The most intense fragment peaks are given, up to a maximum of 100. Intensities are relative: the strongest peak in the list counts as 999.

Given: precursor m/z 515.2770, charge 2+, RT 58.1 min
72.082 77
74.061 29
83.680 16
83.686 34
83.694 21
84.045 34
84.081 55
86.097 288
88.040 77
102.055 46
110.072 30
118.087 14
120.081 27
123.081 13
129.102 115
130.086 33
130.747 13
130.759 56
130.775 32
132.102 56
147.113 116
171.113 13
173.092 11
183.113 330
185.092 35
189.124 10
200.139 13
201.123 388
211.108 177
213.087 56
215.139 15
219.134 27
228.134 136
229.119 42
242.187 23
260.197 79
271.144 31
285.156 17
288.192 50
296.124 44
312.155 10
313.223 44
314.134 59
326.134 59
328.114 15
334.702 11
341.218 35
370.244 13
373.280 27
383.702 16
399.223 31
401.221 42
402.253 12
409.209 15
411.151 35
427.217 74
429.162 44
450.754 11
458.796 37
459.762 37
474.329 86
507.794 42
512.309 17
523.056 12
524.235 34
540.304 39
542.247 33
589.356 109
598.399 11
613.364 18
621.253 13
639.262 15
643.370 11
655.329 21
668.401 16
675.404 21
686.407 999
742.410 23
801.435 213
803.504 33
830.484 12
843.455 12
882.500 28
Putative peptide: EVDPDTILK
P(correct): 99%
Mods: none | Chemical formula: C45H76N10O17 | Mass error: +0.4 ppm | Explained intensity: 70% | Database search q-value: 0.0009 | Source protein: Polymerase delta-interacting protein 3 (POLDIP3, Q9BY77) | Protein positions: 392-400 | Protein's organism: Homo sapiens | Measured neutral mass: 1028.539 Da | Stretches of unproven order: none
Fragment matches:
  147.11 y(1)+
  260.20 y(2)+
  373.28 y(3)+
  474.33 y(4)+
  589.36 y(5)+
  686.41 y(6)+
  801.44 y(7)+
  401.22 y(7)++
  450.75 y(8)++
  229.12 b(2)+
  129.10 y(1)-H2O+
  130.09 y(1)-NH3+
  242.19 y(2)-H2O+
  668.40 y(6)-H2O+
  334.70 y(6)-H2O++
  882.50 y(8)-H2O+
  211.11 b(2)-H2O+
  326.13 b(3)-H2O+
  639.26 b(6)-H2O+
  102.06 a(1)+
  201.12 a(2)+
  185.09 int(DP-CO)
  213.09 int(DP)
  215.14 int(TI)
  296.12 int(PDT-H2O)
  312.16 int(VDP)
  314.13 int(PDT)
  328.11 int(DPD)
  427.22 int(PDTI)
  429.16 int(DPDT)
  540.30 int(PDTIL)
  72.08 Imm-V
  74.06 Imm-T
  84.05 Imm-E-H2O
  84.08 Imm-K-NH3
  86.10 Imm-L/I
  88.04 Imm-D

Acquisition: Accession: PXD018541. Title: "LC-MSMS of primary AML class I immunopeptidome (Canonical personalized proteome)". The sample comes from Homo sapiens. The sample: material: leukemic blasts; clinical group: acute myeloid leukemia; extract: MHC class I peptides. No enzymatic digestion preceded the measurement of these peptides. Note that the instrument was Q Exactive HF.